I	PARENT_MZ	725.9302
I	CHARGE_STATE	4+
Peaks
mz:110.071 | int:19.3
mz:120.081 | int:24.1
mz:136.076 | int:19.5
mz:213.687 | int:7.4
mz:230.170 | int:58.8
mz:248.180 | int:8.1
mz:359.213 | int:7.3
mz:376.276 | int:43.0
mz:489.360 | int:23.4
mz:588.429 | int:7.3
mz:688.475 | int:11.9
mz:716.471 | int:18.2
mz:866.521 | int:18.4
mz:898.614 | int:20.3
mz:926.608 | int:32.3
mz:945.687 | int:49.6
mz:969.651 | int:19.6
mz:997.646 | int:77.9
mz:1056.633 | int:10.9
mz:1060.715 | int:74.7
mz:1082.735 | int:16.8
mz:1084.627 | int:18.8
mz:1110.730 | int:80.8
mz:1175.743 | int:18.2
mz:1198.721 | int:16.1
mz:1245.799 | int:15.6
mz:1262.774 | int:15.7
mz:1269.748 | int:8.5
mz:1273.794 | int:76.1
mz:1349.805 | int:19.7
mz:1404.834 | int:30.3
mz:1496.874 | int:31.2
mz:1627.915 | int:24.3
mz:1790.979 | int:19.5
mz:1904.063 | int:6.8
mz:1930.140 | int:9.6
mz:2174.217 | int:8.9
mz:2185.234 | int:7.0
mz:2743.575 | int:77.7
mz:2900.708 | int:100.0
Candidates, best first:
#1 (+229.16)-EK(+229.16)PLALYMFSSN(+0.98)DK(+229.16)VIK(+229.16) [firm, 99%]
Mods: a TMT 6/10/11-plex tag on the N-terminus, a TMT 6/10/11-plex tag on K2, deamidation on N12, a TMT 6/10/11-plex tag on K14 and a TMT 6/10/11-plex tag on K17 | Calculated monoisotopic mass: 2899.6904 Da | Mass error: +0.4 ppm | Matched intensity: 82% | Protein: Aldehyde dehydrogenase, dimeric NADP-preferring (ALDH3A1, P30838) | Location: 359-375 | Stretches of unproven order: P3-L4
Fragment matches:
- y1, 376.276
- y2, 489.360
- y3, 588.429
- y4, 945.687
- y5, 1060.715
- y6, 1175.743
- y7, 1262.774
- y8, 1349.805
- y9, 1496.874
- y10, 1627.915
- y11, 1790.979
- y12, 1904.063
- y15, 2185.234
- b1, 359.213
- b2, 716.471
- b4, 926.608
- b5, 997.646
- b6, 1110.730
- b7, 1273.794
- b8, 1404.834
- a2, 688.475
- a4, 898.614
- a5, 969.651
- a6, 1082.735
- a7, 1245.799
- p, 2900.708
- Imm-F, 120.081
- Imm-Y, 136.076
- tag ion, 230.170

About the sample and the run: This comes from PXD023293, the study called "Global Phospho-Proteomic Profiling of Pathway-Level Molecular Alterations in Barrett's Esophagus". Source organism: Homo sapiens. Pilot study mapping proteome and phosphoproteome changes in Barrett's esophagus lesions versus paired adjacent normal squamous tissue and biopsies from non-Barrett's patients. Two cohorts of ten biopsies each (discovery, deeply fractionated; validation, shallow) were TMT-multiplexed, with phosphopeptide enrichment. Sample conditions: material: esophageal biopsy; multiplexed: Barrett's esophagus, paired adjacent normal and non-Barrett's control biopsies. The protease used was trypsin. Acquired on Q Exactive HF-X. Fragment m/z values are singly charged equivalents where a charge could be assigned, and as recorded otherwise.